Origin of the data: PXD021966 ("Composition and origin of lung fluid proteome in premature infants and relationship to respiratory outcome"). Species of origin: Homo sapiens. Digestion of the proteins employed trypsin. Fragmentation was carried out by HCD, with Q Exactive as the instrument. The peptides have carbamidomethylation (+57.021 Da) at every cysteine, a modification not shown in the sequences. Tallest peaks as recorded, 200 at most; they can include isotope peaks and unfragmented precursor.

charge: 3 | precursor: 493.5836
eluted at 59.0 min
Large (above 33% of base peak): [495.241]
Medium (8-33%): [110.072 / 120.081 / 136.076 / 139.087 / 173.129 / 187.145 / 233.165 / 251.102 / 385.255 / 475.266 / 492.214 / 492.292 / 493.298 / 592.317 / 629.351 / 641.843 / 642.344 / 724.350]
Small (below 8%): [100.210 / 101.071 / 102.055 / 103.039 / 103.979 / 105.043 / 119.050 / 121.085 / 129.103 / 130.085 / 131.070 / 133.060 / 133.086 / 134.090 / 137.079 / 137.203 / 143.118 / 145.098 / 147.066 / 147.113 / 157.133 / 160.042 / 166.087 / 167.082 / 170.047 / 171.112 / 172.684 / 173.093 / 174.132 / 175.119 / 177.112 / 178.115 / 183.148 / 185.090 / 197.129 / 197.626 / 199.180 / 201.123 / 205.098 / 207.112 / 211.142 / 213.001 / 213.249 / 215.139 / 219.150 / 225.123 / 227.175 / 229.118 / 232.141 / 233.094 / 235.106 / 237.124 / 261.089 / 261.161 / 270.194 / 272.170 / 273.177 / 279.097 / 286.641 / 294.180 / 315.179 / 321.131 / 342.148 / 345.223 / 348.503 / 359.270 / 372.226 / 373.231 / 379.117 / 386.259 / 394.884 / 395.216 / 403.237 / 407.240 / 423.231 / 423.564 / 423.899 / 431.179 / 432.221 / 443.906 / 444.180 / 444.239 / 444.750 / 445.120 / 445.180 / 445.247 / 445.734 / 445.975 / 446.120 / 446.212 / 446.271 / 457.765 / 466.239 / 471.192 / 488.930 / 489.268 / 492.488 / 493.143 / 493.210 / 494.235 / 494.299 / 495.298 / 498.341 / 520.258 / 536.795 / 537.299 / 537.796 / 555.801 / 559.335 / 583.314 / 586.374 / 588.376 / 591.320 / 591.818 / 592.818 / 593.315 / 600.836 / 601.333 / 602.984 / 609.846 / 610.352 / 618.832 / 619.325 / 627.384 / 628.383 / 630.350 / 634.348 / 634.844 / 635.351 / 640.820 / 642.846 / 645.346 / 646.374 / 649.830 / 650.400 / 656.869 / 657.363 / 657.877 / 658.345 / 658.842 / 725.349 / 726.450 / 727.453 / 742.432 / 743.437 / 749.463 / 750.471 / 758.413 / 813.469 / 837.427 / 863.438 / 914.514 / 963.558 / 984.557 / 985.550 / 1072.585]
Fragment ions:
y1+ +R	175.119
y2+ +G	232.141
y3+ +L	345.223
y5+ +HF	629.351
y5++	315.179
y6+ +L	742.432
y7+ +A	813.469
y7++	407.240
y8+ +T	914.514
y8++	457.765
y9+ +A	985.550
y10+ +S	1072.585
y10++	536.795
y11++ +Q	600.836
y12++ +D	658.345
b2+ +YD	279.097
y4-NH3+	475.266
y11-H2O++	591.818
y11-NH3++	592.317
y12-NH3++	649.830
b2-H2O+	261.089
a2+	251.102
int TALH	423.231
imm. Q	101.071
imm. H	110.072
imm. F	120.081
imm. Y	136.076
imm. F 13C	121.085
imm. Y 13C	137.079
y10++ 13C	537.299
y10++ 13C2	537.796
y11-NH3++ 13C	592.818
y11-NH3++ 13C2	593.315
y11++ 13C	601.333
y5+ 13C	630.350
y12++ 13C	658.842
y6+ 13C	743.437
Candidate: YDQSATALHFLGR
ID confidence: high
Modifications: none; Theoretical neutral mass: 1477.7314 Da; Precursor error: -1.6 ppm; Bond coverage: 11 of 12; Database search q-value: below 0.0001; Termini: one end was not made by the enzyme; Stretches of unproven order: H9-F10